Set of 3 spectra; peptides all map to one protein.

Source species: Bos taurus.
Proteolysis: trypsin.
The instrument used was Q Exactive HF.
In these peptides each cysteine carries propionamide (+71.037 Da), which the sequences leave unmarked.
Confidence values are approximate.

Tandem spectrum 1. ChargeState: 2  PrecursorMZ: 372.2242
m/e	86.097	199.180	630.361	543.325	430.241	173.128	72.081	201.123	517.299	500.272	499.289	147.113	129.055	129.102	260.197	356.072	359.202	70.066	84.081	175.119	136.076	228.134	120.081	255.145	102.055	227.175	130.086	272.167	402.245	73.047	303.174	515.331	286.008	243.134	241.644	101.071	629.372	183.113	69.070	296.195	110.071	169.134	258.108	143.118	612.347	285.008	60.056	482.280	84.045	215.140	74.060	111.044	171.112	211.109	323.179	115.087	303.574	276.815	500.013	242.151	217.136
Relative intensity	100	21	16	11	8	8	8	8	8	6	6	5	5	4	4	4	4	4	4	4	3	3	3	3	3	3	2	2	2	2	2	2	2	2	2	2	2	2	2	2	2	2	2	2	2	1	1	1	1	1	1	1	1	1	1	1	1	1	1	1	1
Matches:
* ISLASPR [99%]
Assigned peaks: 86.097 is immonium L/I | 630.361 is y6+ | 543.325 is y5+ | 430.241 is y4+ | 173.128 is a2+ | 201.123 is b2+ | 359.202 is y3+ | 70.066 is immonium P | 175.119 is y1+ | 255.145 is y2-NH3+ | 183.113 is b2-H2O+ | 296.195 is b3-H2O+ | 612.347 is y6-H2O+

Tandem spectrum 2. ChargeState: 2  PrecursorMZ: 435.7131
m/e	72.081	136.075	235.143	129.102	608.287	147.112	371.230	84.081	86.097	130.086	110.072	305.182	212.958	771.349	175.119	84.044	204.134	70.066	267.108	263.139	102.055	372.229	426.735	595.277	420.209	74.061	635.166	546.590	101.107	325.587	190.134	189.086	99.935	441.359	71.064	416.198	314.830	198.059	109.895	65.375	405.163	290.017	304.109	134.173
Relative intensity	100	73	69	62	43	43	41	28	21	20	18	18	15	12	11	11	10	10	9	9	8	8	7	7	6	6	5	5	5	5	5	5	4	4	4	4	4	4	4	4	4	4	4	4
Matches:
* VYSTDTGK [99%]
Assigned peaks: 72.081 is immonium V | 136.075 is immonium Y | 235.143 is a2+ | 129.102 is y1-H2O+ | 608.287 is y6+ | 147.112 is y1+ | 84.081 is immonium K-NH3 | 130.086 is y1-NH3+ | 305.182 is y3+ | 771.349 is y7+ | 204.134 is y2+ | 263.139 is b2+ | 420.209 is y4+ | 74.061 is immonium T | 101.107 is immonium K | 189.086 is internal-ST | 405.163 is internal-STDT

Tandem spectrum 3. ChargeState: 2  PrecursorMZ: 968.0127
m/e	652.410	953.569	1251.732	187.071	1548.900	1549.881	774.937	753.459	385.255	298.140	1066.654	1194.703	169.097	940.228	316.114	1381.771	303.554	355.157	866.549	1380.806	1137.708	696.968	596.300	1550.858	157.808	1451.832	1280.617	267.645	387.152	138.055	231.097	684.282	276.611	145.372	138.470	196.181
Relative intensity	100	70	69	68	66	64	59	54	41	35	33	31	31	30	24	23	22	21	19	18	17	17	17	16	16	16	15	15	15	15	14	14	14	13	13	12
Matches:
* GEEAPAEGGALSLTPGLPIR [99%]
Assigned peaks: 652.410 is y6+ | 953.569 is y9+ | 1251.732 is y13+ | 187.071 is b2+ | 1548.900 is y16+ | 774.937 is y16++ | 753.459 is y7+ | 385.255 is y3+ | 298.140 is internal-EAP | 1066.654 is y10+ | 1194.703 is y12+ | 169.097 is internal-AP | 316.114 is b3+ | 355.157 is internal-PAEG | 866.549 is y8+ | 1380.806 is y14+ | 1137.708 is y11+ | 1451.832 is y15+ | 387.152 is b4+ | 684.282 is b7+

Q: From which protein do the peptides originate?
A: Lipopolysaccharide-responsive and beige-like anchor protein (LRBA, A0A3Q1MGD3).